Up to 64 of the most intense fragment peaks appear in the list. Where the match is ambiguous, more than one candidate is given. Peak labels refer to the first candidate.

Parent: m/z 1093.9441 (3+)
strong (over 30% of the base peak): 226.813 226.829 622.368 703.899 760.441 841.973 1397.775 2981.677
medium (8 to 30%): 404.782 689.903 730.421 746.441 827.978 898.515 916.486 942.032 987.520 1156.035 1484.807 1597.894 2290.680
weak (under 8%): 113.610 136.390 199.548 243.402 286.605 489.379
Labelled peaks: 730.42 [y7] | 916.49 [y9] | 987.52 [y10] | 1397.78 [y14] | 1484.81 [y15] | 1597.89 [y16] | 404.78 [b2^2] | 622.37 [b6^2] | 703.90 [b7^2] | 760.44 [b8^2] | 841.97 [b9^2] | 898.52 [b10^2] | 942.03 [b11^2]
Top candidate: (tmtpro)-K(tmtpro)AYGTNYLYLSPTVIAADGVNVVSR
ID confidence: 0.90
Formula: C137[13C]14H241N33[15N]4O43; Calculated mass: 3278.8160 Da; Mass error: -1.7 ppm; Matched intensity: 61%; Bonds covered: 10 of 24; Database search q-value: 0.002; Neutral mass: 3278.810 Da; Order not shown by the fragments: K1-A2, Y3-N6, P12-I15, A17-D18, G19-R25

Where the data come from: Source species: Bdellovibrio bacteriovorus HD100. Conditions of this sample: strain: HD100 and K-12 MG1655; material: cell pellet; genotype: wild type; medium: Ca/HEPES buffer. Digestion was done with trypsin. These spectra were measured on Orbitrap Fusion Lumos.